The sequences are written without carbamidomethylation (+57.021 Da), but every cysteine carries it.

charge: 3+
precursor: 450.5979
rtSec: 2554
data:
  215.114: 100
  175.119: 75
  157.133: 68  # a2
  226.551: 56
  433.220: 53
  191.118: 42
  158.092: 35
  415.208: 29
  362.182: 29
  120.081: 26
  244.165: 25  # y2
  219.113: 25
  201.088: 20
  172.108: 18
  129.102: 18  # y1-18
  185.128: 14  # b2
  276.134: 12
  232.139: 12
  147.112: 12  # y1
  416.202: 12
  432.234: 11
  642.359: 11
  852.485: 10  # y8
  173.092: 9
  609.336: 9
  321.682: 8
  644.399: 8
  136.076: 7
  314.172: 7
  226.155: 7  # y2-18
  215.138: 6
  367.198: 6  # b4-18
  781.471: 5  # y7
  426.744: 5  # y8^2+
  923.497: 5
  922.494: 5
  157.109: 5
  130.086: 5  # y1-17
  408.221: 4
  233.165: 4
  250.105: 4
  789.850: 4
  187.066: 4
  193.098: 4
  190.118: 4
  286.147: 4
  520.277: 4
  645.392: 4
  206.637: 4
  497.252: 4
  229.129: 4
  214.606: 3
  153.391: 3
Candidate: AIAEIATHSVLPK, 0.90
Calculated mass: 1348.7715 Da; Error: +0.3 ppm; Bond coverage: 5 of 12; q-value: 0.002; Observed mass: 1348.772 Da; Stretches of unproven order: A1-I2, A3-I5, T7-L11

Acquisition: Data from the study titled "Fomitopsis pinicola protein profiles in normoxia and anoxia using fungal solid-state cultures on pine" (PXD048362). The sample originates from Fomitopsis pinicola. Cleavage enzyme: trypsin. The mass spectrometer used for acquisition was Orbitrap Exploris 480.